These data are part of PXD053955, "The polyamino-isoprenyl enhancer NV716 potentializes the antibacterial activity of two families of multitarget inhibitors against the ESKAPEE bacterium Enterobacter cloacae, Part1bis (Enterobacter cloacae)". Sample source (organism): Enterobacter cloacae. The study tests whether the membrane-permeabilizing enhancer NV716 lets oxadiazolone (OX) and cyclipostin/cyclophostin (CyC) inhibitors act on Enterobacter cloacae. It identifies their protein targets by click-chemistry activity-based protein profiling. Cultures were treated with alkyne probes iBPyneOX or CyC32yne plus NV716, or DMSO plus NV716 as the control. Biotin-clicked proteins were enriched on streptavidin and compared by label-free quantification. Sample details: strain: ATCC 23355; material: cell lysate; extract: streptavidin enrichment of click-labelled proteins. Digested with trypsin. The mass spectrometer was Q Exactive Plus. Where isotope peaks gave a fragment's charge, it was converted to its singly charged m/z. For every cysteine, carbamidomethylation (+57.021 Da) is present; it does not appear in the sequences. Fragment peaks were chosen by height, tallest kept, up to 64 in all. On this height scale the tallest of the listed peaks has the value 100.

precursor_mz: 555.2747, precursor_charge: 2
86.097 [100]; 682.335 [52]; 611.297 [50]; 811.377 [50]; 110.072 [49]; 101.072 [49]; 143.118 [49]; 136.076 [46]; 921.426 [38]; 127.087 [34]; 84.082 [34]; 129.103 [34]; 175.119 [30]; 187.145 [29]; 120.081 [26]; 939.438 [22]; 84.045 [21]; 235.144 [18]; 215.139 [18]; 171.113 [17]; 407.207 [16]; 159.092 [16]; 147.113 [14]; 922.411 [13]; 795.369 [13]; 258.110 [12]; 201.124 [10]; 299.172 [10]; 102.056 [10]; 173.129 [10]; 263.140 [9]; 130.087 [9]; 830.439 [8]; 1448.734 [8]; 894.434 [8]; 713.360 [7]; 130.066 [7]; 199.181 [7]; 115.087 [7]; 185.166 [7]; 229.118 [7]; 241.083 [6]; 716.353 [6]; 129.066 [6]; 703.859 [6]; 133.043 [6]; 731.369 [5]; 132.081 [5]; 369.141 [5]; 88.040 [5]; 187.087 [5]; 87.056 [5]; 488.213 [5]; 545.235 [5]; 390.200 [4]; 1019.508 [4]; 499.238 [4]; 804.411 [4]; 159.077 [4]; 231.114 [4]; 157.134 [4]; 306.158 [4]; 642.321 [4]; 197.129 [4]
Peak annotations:
imm(L/I): 86.097
y6: 682.335
y5: 611.297
y7: 811.377
imm(Q): 101.072
a2: 143.118
y8-H2O: 921.426
y1: 175.119
imm(F): 120.081
y8: 939.438
imm(E-H2O): 84.045
b2: 171.113
y3: 407.207
y8-NH3: 922.411
internal-QE: 258.110
b3: 299.172
imm(E): 102.056
internal-AG: 129.066
y2: 306.158
Best match: GLQEAGFTMR
Probability correct: 0.99
Modifications: none
Elemental formula: C47H76N14O15S
Precursor mass error: +1.2 ppm
Intensity explained: 53%
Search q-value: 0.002
Protein match: tRNA 5-methylaminomethyl-2-thiouridine biosynthesis bifunctional protein MnmC (mnmC, A0AA42R2N4)
Position in protein: 219-228
Organism: Enterobacter cloacae
Observed mass: 1108.535 Da
Residues the ladder does not order: G1-L2, G6-F7